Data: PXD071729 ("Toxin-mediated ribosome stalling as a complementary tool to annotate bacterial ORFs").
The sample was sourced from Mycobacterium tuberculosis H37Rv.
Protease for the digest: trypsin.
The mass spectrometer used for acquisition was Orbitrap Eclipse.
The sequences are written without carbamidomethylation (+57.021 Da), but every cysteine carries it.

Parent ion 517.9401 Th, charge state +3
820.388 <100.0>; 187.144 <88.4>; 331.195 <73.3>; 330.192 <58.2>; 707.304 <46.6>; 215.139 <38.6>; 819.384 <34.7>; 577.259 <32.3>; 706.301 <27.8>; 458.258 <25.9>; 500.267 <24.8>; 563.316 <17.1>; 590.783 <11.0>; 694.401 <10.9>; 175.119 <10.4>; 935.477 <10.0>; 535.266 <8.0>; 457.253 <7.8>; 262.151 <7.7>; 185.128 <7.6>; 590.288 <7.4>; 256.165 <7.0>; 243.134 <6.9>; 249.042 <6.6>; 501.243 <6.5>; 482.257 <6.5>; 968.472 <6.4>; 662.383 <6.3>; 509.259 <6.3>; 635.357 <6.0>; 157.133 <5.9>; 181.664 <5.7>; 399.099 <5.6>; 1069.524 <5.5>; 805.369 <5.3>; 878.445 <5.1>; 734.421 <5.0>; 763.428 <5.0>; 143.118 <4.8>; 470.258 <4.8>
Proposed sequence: IAAVQTGGCPHTAIR
Match confidence: probable, 90%
Alternatives: none close
Mods: only the fixed ones
Chemical formula: C65H110N22O20S
Calculated monoisotopic mass: 1550.7987 Da
Mass error: -0.2 ppm
Bonds covered: 6 of 14
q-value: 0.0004
Protein: Urease accessory protein UreG (ureG, P9WFE3)
Protein positions: 82-96
Organism: Mycobacterium tuberculosis
Assignments:
820.388 <100.0> (unassigned); 187.144 <88.4> (unassigned); 331.195 <73.3> (unassigned); 330.192 <58.2> (unassigned); 707.304 <46.6> (unassigned); 215.139 <38.6> (unassigned); 819.384 <34.7> (unassigned); 577.259 <32.3> (unassigned); 706.301 <27.8> (unassigned); 458.258 <25.9> (unassigned); 500.267 <24.8> (unassigned); 563.316 <17.1> (unassigned); 590.783 <11.0> (y11-NH3^2); 694.401 <10.9> (y6); 175.119 <10.4> (y1); 935.477 <10.0> (unassigned); 535.266 <8.0> (y10^2); 457.253 <7.8> (unassigned); 262.151 <7.7> (unassigned); 185.128 <7.6> (b2); 590.288 <7.4> (y11-H2O^2); 256.165 <7.0> (b3); 243.134 <6.9> (unassigned); 249.042 <6.6> (unassigned); 501.243 <6.5> (unassigned); 482.257 <6.5> (unassigned); 968.472 <6.4> (y9); 662.383 <6.3> (unassigned); 509.259 <6.3> (unassigned); 635.357 <6.0> (unassigned); 157.133 <5.9> (a2); 181.664 <5.7> (unassigned); 399.099 <5.6> (unassigned); 1069.524 <5.5> (y10); 805.369 <5.3> (unassigned); 878.445 <5.1> (unassigned); 734.421 <5.0> (unassigned); 763.428 <5.0> (unassigned); 143.118 <4.8> (unassigned); 470.258 <4.8> (unassigned)